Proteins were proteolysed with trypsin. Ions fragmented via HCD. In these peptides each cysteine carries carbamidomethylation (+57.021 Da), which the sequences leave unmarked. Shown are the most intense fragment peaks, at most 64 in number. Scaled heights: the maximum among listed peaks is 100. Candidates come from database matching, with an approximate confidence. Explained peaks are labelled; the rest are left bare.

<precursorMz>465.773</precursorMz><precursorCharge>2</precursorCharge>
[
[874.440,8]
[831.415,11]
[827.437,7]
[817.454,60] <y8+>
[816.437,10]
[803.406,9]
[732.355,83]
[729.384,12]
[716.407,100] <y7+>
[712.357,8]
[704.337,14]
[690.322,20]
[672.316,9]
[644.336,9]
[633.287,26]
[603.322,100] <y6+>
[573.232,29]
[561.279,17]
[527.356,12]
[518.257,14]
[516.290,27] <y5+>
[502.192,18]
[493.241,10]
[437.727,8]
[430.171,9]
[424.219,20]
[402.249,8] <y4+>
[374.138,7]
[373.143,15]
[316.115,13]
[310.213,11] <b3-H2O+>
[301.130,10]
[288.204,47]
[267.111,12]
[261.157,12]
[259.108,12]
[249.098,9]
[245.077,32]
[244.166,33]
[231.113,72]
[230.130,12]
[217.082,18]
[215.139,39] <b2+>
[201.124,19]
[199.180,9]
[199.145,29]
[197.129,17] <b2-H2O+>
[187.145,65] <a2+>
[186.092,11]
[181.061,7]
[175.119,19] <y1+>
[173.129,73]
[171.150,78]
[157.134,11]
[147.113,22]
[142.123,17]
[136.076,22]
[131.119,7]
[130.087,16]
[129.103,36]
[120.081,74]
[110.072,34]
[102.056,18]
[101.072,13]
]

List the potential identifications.
ITISNAVGR [near certain, 99%]